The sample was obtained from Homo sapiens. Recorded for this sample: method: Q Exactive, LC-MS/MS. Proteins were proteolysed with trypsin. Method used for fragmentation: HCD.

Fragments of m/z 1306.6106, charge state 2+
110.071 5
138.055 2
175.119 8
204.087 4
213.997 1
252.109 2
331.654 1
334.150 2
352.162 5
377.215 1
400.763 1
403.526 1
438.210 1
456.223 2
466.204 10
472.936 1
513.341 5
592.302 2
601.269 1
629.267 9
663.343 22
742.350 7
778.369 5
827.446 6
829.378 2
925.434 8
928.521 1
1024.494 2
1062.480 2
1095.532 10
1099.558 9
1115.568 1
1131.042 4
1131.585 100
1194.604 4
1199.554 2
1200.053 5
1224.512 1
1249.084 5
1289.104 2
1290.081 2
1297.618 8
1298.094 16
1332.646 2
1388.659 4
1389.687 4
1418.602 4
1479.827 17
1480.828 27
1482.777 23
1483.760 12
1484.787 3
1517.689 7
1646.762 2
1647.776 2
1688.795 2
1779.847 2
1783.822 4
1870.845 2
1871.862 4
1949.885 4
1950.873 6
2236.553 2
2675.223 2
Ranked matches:
- DVHNYLSHEEGHVAVFDATNTTR (0.99)
PTMs: none
Formula: C112H166N34O39
Calculated monoisotopic mass: 2611.2051 Da
Mass error: +0.6 ppm
Cleavages seen: 18 of 22
Source protein: 6-phosphofructo-2-kinase/fructose-2,6-bisphosphatase 1 (PFKFB1, P16118)
Residues: 115-137
Order not shown by the fragments: G11-H12, T19-N20
Ions assigned:
| m/z | ion |
|---|---|
| 175.12 | y1 +R |
| 377.22 | y3 +TT |
| 592.30 | y5 +TN |
| 663.34 | y6 +A |
| 778.37 | y7 +D |
| 925.43 | y8 +F |
| 1024.49 | y9 +V |
| 1095.53 | y10 +A |
| 1194.60 | y11 +V |
| 1646.76 | y15 |
| 1783.82 | y16 +H |
| 1870.85 | y17 +S |
| 1131.04 | y20++ +NYL |
| 1199.55 | y21++ +H |
| 1249.08 | y22++ +V |
| 352.16 | b3 +DVH |
| 466.20 | b4 +N |
| 629.27 | b5 +Y |
| 742.35 | b6 +L |
| 829.38 | b7 +S |
| 1224.51 | b10 +HEE |
| 1418.60 | b12 +GH |
| 1517.69 | b13 +V |
| 1949.89 | b17 |
| 334.15 | b3-H2O |
| 438.21 | a4 |
| 601.27 | a5 |
| 1297.62 | prec-H2O++ |
| 1298.09 | prec-NH3++ |
| 110.07 | Imm-H |
| 1647.78 | y15 isotope |
| 1871.86 | y17 isotope |
| 1950.87 | b17 isotope |